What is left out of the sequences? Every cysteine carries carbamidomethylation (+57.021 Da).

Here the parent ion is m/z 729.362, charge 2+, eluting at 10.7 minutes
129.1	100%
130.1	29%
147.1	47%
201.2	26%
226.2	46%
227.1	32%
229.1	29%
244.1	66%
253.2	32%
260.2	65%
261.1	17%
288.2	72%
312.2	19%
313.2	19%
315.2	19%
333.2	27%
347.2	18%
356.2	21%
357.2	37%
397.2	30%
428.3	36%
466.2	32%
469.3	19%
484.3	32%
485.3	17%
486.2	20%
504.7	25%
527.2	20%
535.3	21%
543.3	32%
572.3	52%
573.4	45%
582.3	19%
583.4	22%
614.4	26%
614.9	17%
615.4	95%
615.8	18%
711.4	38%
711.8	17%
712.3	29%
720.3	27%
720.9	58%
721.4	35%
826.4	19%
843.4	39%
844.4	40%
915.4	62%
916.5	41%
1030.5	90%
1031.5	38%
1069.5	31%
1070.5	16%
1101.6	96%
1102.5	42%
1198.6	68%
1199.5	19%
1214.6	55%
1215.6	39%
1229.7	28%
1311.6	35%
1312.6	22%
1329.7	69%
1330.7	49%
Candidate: KDLADADNPEELK
Reliability: 99%
Other contenders: none in contention
Intensity explained: 64%
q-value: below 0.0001
Taxon: Nitrosopumilus maritimus
Order taken from the database: D7-N8, P9-E10
Labelled peaks: 147.1 = y1+ | 260.2 = y2+ | 615.4 = y5+ | 844.4 = y7+ | 915.4 = y8+ | 1030.5 = y9+ | 1101.6 = y10+ | 1214.6 = y11+ | 1329.7 = y12+ | 244.1 = b2+ | 357.2 = b3+ | 428.3 = b4+ | 543.3 = b5+ | 614.4 = b6+ | 843.4 = b8+ | 1069.5 = b10+ | 535.3 = b10++ | 1198.6 = b11+ | 1311.6 = b12+ | 129.1 = y1-H2O+ | 226.2 = b2-H2O+ | 711.4 = b7-H2O+ | 356.2 = y6-H2O++ or b7-H2O++ | 826.4 = b8-NH3+ or y7-H2O+ | 720.3 = precursor-H2O++ | 916.5 = y8+ M+1 | 1031.5 = y9+ M+1 | 1070.5 = b10+ M+1 | 1102.5 = y10+ M+1 | 1199.5 = b11+ M+1 | 1215.6 = y11+ M+1 | 1312.6 = b12+ M+1 | 1330.7 = y12+ M+1

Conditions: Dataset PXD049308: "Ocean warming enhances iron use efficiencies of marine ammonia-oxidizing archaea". The sample material stems from Nitrosopumilus maritimus SCM1. Conditions of this sample: strain: SCM1; material: whole cells; medium: trace metal clean medium with 1 mM ammonia. Enzyme: trypsin. Data were collected on Orbitrap Fusion. Fragment masses are of low resolution, good to about 0.5 m/z.